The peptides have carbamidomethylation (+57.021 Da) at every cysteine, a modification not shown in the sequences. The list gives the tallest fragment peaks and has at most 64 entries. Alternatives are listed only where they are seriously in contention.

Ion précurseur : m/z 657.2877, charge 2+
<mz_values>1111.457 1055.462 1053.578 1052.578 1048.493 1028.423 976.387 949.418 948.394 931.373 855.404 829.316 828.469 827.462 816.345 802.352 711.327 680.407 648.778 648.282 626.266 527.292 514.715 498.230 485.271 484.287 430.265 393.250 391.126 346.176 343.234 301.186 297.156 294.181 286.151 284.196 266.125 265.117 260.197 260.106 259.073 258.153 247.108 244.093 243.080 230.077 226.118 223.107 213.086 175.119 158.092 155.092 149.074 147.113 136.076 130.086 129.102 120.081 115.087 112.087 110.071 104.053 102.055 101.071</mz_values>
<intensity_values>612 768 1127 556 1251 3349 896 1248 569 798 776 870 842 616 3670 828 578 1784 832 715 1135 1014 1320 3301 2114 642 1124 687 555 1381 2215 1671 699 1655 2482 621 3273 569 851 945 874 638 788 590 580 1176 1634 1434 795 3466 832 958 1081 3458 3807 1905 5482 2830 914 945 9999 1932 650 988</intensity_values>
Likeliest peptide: [Formyl]-TRPDGNCFYR (70%); or T[Formyl]RPDGNCFYR (10%)
Positional isomers that this scan does not fully resolve.
Observed mass: 1312.561 Da
Peak assignments under the best match: 136.076 -> Imm-Y, 816.345 -> y6, 175.119 -> y1, 1028.423 -> y8, 498.230 -> b4, 120.081 -> Imm-F, 286.151 -> b2, 514.715 -> y8(2+), 112.087 -> Imm-R-NH3, 976.387 -> b8, 158.092 -> y1-NH3, 648.778 -> parent-NH3(2+), 931.373 -> y7, 648.282 -> parent-H2O(2+), 102.055 -> a1, 258.153 -> a2, 948.394 -> a8

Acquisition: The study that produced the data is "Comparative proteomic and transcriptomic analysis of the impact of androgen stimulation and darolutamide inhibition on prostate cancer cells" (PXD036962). Sample organism: Homo sapiens. Sample conditions: strain: VCaP; material: prostate cancer cell line. Proteins were subjected to digestion with trypsin. Which instrument and fragmentation? Q Exactive Plus and HCD.